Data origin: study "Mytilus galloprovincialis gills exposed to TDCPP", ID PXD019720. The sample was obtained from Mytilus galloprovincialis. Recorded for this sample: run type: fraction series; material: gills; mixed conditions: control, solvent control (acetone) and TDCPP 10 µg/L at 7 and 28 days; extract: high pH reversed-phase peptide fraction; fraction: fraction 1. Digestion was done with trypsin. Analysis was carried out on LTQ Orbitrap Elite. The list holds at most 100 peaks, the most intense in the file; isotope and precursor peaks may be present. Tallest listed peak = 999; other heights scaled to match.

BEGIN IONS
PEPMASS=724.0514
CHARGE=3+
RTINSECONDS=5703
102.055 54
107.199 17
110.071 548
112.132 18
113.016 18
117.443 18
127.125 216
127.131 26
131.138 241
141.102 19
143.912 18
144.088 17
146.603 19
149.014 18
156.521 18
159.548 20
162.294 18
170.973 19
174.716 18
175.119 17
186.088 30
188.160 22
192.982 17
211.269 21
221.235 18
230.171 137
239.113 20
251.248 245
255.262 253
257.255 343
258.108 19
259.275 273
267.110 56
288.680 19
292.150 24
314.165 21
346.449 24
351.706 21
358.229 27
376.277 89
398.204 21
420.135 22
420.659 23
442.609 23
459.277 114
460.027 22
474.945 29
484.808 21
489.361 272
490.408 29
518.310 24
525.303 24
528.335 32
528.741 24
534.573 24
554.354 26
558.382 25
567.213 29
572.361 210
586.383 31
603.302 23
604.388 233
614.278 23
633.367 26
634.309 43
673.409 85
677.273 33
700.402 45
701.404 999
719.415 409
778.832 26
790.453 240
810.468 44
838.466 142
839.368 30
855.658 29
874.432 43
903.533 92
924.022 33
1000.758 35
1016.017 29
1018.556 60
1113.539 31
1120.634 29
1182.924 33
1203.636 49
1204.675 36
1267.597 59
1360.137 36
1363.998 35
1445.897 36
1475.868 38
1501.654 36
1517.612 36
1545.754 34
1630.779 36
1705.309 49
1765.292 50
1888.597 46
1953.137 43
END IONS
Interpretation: (tmt)-QTLEHENADLAN(deam)DLK(tmt) - 0.99
Modified residues: a TMT 6/10/11-plex tag on the N-terminus, deamidation on N12 and a TMT 6/10/11-plex tag on K15
Molecular formula: C87[13C]8H154N22[15N]2O33
Calculated monoisotopic mass: 2169.1319 Da
Mass error: +0.2 ppm
Share of listed intensity explained: 60%
Backbone bonds with an ion: 13 of 14
Species: Mytilus galloprovincialis
Peaks accounted for: b_4 701.40, imm H 110.07, y_4 719.42, y_2 489.36, reporter 131.14, y_5 790.45, y_3 604.39, reporter 127.13, b_3 572.36, b_5 838.47, whole tag 230.17, b_2 459.28, y_6 903.53, y_1 376.28, a_4 673.41, y_7 1018.56, EH internal 267.11, imm E 102.06, y_9 1203.64, a_5 810.47, b_9++ 634.31, y_3-H2O 586.38, NA internal 186.09, b_1 358.23, reporter 127.13, b_3-H2O 554.35, EH-CO internal 239.11